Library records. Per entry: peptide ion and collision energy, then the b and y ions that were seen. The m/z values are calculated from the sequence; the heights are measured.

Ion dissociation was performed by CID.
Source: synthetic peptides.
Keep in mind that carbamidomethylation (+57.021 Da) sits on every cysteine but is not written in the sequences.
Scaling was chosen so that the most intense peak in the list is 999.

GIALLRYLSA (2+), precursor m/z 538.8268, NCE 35
171.113 30 b2
177.087 230 y2
242.150 80 b3
290.171 20 y3
355.234 100 b4
394.245 50 b7^2
418.255 30 y7^2
450.787 240 b8^2
453.234 170 y4
468.318 120 b5
494.303 699 b9^2
510.316 150 y9^2
609.336 170 y5
624.419 120 b6
722.420 280 y6
787.482 130 b7
835.504 110 y7
900.567 999 b8
906.541 150 y8
987.599 10 b9

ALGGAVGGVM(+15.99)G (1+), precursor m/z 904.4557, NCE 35
322.143 30 y3
370.208 50 b5
379.165 30 y4
436.186 500 y5
469.277 200 b6
526.298 140 b7
535.254 440 y6
583.320 270 b8
606.292 100 y7
663.313 140 y8
682.388 999 b9
720.334 699 y9
829.424 869 b10
833.419 30 y10

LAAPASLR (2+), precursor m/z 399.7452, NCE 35
175.119 50 y1
185.128 549 b2
256.166 450 b3
272.166 350 y5^2
288.203 10 y2
307.685 779 y6^2
353.218 20 b4
375.235 50 y3
424.255 10 b5
446.272 50 y4
511.287 50 b6
543.325 999 y5
614.362 689 y6
685.399 70 y7

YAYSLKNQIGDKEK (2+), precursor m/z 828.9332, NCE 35
276.155 77 y2
398.171 51 b3
404.250 397 y3
466.246 26 y8^2
485.203 77 b4
519.277 77 y4
530.293 26 y9^2
541.287 13 b9^2
576.299 371 y5
586.835 64 y10^2
598.287 128 b5
627.312 13 b11^2
630.351 295 y11^2
689.383 295 y6
691.359 77 b12^2
711.883 935 y12^2
726.382 64 b6
747.402 563 y13^2
755.880 999 b13^2
817.441 51 y7
840.425 90 b7
931.484 897 y8
968.484 192 b8
1059.579 640 y9
1081.568 282 b9
1138.589 64 b10
1172.663 205 y10
1253.616 589 b11
1259.695 192 y11
1381.711 128 b12
1422.759 77 y12
1510.754 38 b13

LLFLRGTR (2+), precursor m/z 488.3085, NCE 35
175.119 543 y1
227.175 478 b2
245.148 65 y4^2
276.167 65 y2
301.690 152 y5^2
333.188 608 y3
374.244 239 b3
375.224 630 y6^2
401.253 87 b7^2
431.767 999 y7^2
602.373 109 y5
643.429 456 b5
700.450 43 b6
749.442 261 y6
801.498 521 b7
862.526 43 y7

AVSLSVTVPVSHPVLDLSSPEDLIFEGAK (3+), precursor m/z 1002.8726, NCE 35
371.229 20 b4
458.261 50 b5
511.264 20 y9^2
551.282 40 y5
557.329 40 b6
559.790 10 y10^2
603.306 20 y11^2
658.377 20 b7
664.366 20 y6
687.393 140 b14^2
743.935 20 b15^2
757.445 80 b8
777.451 10 y7
801.448 50 b16^2
817.420 90 y15^2
854.498 10 b9
857.991 20 b17^2
866.954 20 y16^2
901.507 60 b18^2
915.480 30 y17^2
945.023 120 b19^2
953.567 60 b10
993.549 110 b20^2
1021.520 10 y9
1027.526 40 y19^2
1040.599 20 b11
1077.060 40 y20^2
1118.573 270 y10
1125.586 819 y21^2
1172.126 30 b23^2
1205.605 150 y11
1225.644 999 y23^2
1228.668 50 b24^2
1275.178 480 y24^2
1292.637 100 y12
1302.202 20 b25^2
1318.695 509 y25^2
1373.779 180 b14
1375.237 60 y26^2
1405.721 20 y13
1430.753 30 b28^2
1520.748 10 y14

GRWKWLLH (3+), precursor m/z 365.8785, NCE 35
156.077 999 y1
214.130 390 b2
264.656 203 b4^2
269.161 296 y2
284.666 640 y4^2
348.713 203 y5^2
357.695 531 b5^2
382.245 640 y3
400.209 578 b3
414.237 296 b6^2
441.753 62 y6^2
470.779 593 b7^2
528.304 968 b4
568.324 624 y4
714.383 31 b5
827.468 16 b6

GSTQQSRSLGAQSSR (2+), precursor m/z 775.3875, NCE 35
246.108 40 b3
262.151 50 y2
349.183 160 y3
359.696 20 y7^2
374.167 50 b4
416.699 30 b8^2
477.242 170 y4
481.262 50 y9^2
502.226 10 b5
524.778 130 y10^2
537.270 30 b11^2
548.279 180 y5
588.808 110 y11^2
589.258 50 b6
601.300 100 b12^2
605.300 619 y6
644.816 120 b13^2
652.837 90 y12^2
688.332 240 b14^2
703.361 150 y13^2
718.384 519 y7
745.359 639 b7
746.877 30 y14^2
805.416 999 y8
832.391 120 b8
945.475 430 b9
961.517 10 y9
1002.496 220 b10
1048.549 50 y10
1073.533 360 b11
1201.592 440 b12
1288.624 110 b13
1375.656 280 b14

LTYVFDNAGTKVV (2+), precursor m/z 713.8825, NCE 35
215.139 20 b2
217.155 70 y2
287.682 20 y6^2
345.250 90 y3
378.202 60 b3
402.217 20 y8^2
446.297 30 y4
475.751 20 y9^2
477.271 120 b4
503.319 110 y5
525.285 240 y10^2
574.356 80 y6
605.809 769 b11^2
606.817 180 y11^2
624.339 190 b5
655.343 999 b12^2
657.340 120 y12^2
688.399 110 y7
739.366 70 b6
803.426 140 y8
853.409 30 b7
924.446 70 b8
950.494 260 y9
981.468 60 b9
1049.563 70 y10
1082.515 210 b10
1210.610 480 b11
1212.626 100 y11
1309.679 20 b12

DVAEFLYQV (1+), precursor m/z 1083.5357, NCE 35
409.208 10 y3
522.292 20 y4
562.251 80 b5
669.361 50 y5
675.335 509 b6
798.403 30 y6
838.398 999 b7
869.440 40 y7
966.457 709 b8